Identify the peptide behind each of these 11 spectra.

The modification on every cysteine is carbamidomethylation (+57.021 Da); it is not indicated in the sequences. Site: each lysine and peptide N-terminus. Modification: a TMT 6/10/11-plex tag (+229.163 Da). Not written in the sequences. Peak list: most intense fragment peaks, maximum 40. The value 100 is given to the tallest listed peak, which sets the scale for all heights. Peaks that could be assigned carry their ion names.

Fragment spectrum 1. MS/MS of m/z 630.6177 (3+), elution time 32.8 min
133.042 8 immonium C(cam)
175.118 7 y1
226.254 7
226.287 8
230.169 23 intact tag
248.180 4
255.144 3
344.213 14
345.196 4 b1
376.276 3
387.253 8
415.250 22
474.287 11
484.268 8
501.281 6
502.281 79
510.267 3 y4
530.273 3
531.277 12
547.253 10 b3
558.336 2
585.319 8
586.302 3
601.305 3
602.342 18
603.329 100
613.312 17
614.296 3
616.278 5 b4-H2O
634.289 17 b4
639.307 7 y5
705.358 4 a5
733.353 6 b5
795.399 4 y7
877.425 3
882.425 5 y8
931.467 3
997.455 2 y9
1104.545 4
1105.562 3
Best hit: DSDSVCDSGVETSFR (very high, 99%)
Calculated mass: 1888.8312 Da
Organism: Homo sapiens
Order taken from the database: S2-D3, G9-V10, T12-F14

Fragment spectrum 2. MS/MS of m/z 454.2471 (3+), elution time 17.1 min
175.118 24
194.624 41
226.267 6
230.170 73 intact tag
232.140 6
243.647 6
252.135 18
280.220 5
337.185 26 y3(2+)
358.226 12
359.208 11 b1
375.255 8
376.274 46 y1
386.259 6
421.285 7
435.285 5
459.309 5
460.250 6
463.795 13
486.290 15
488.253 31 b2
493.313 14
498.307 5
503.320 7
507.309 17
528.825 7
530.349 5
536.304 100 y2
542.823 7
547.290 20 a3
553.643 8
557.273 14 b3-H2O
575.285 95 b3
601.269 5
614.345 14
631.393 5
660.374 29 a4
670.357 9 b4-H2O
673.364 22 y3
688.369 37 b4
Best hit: EESIHCK (very high, 99%)
Calculated mass: 1359.7222 Da
Organism: Homo sapiens
Order taken from the database: none

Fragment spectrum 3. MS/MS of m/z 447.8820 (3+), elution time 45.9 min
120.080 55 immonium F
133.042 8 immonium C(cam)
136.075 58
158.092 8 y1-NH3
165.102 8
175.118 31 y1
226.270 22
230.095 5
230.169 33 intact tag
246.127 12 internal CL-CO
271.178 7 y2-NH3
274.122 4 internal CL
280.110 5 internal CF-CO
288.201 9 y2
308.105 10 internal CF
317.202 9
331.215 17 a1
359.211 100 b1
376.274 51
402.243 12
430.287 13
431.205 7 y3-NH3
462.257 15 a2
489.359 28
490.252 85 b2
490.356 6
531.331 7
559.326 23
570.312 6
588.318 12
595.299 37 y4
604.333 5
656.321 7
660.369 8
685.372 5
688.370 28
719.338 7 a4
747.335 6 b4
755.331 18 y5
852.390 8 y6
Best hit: EMPCFCLR (very high, 99%)
Calculated mass: 1340.6242 Da
Organism: Homo sapiens
Order taken from the database: F5-C6

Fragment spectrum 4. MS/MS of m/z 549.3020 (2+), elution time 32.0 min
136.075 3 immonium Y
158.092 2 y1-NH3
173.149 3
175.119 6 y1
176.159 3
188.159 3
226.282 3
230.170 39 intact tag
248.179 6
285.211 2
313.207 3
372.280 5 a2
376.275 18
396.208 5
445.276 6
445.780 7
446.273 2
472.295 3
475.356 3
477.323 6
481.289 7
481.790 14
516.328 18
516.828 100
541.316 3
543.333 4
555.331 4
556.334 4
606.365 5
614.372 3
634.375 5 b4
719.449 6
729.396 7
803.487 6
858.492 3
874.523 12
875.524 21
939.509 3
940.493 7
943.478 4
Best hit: GIYAMASR (high, 90%)
Calculated mass: 1096.5902 Da
Organism: Homo sapiens
Order taken from the database: G1-A4, M5-S7

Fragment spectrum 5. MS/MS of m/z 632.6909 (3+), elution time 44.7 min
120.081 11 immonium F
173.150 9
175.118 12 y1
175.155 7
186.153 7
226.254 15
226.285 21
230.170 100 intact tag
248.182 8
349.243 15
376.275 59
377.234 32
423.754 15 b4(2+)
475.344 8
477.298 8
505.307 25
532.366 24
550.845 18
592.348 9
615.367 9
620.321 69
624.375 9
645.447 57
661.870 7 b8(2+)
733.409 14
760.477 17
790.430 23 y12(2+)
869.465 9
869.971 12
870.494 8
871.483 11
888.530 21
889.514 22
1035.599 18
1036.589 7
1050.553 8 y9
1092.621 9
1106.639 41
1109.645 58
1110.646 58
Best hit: SGKDFVTEALQSR (high, 90%)
Calculated mass: 1895.0518 Da
Organism: Homo sapiens
Order taken from the database: G2-D4, F5-E8, A9-S12

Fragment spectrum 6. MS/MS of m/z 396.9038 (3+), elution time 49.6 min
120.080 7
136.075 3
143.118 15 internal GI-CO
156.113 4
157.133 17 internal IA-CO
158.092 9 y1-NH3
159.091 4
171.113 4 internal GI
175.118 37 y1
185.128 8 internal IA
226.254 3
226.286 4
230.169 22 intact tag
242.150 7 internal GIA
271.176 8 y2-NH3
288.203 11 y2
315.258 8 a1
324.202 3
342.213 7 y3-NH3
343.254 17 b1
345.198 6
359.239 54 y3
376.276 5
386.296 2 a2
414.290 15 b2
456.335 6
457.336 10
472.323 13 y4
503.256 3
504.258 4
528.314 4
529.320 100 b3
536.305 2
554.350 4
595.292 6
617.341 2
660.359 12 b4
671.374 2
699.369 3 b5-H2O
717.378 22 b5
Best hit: LADMGIAIR (very high, 99%)
Calculated mass: 1187.6899 Da
Organism: Homo sapiens
Order taken from the database: none

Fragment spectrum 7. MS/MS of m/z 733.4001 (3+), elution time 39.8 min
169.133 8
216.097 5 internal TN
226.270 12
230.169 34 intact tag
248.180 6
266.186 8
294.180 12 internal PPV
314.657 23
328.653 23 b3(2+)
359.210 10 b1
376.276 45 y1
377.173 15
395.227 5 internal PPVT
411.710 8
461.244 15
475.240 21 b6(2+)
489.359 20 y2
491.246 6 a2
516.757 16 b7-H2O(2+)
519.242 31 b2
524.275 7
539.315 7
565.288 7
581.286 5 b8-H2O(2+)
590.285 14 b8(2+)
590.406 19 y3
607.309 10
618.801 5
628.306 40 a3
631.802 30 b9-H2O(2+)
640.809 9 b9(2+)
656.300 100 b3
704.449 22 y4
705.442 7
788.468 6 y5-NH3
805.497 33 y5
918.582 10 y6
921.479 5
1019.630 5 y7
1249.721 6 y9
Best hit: ECHPPVTETLTNTLK (very high, 99%)
Calculated mass: 2197.1818 Da
Organism: Homo sapiens
Order taken from the database: P4-V6, T7-E8

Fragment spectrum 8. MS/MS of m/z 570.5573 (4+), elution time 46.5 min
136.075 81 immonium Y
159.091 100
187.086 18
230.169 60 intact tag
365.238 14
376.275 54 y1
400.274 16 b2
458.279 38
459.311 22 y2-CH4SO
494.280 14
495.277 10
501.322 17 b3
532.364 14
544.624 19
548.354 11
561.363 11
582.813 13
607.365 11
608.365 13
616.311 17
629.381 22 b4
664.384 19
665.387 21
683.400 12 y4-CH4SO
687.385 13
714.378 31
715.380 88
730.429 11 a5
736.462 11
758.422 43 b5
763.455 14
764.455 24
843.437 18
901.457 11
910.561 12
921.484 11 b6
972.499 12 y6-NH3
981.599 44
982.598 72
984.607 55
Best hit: LGTQEYLQQLESHM(ox)K (very high, 99%)
Calculated mass: 2278.2033 Da
Organism: Homo sapiens
Order taken from the database: L1-G2, L7-M14

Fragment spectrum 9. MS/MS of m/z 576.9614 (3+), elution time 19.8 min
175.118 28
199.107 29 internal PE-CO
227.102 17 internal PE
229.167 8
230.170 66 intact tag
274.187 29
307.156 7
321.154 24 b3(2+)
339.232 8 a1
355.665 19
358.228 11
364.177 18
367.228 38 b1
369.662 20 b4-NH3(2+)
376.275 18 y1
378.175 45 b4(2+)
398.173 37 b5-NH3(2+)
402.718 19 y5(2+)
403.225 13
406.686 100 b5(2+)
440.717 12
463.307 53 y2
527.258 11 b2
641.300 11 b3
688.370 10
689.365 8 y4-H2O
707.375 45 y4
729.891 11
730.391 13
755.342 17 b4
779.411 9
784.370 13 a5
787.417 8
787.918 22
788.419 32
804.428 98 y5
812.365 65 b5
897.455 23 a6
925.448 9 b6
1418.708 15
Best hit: HCNNGIPEDSK (very high, 99%)
Calculated mass: 1727.8667 Da
Organism: Homo sapiens
Order taken from the database: E8-D9

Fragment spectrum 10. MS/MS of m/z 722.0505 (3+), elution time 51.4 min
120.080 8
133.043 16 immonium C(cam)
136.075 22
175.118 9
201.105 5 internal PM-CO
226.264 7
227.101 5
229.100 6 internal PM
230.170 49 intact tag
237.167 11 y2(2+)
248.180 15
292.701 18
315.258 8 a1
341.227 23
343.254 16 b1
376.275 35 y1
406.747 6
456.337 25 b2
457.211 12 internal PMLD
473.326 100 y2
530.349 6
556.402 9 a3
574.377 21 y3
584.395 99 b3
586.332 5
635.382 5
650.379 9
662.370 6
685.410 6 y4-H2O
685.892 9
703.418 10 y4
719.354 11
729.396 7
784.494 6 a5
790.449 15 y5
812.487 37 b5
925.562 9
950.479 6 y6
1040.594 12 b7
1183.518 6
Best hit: ILQPMLDSSCSETPK (very high, 99%)
Calculated mass: 2163.1321 Da
Organism: Homo sapiens
Order taken from the database: P4-M5, L6-D7

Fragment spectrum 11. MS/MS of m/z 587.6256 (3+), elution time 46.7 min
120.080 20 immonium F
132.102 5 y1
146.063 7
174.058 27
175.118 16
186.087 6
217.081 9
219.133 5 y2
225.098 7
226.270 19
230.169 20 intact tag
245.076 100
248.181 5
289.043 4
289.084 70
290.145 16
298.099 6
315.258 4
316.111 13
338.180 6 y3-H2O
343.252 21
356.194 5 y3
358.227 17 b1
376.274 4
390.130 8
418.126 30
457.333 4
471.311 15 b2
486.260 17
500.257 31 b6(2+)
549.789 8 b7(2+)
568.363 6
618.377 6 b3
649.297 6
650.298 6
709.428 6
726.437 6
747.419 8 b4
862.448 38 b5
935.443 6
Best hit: QIFEDHVFCHSL (very high, 99%)
Calculated mass: 1759.8555 Da
Organism: Homo sapiens
Order taken from the database: F8-C9

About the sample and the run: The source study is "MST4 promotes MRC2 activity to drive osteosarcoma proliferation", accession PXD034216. organism=Homo sapiens. Sample conditions: strain: SaOS-2; material: osteosarcoma cells; tmt mix: MST4 overexpression and empty vector control, three replicates each. The protease used was trypsin. Note that the data were acquired on Orbitrap Fusion with HCD fragmentation.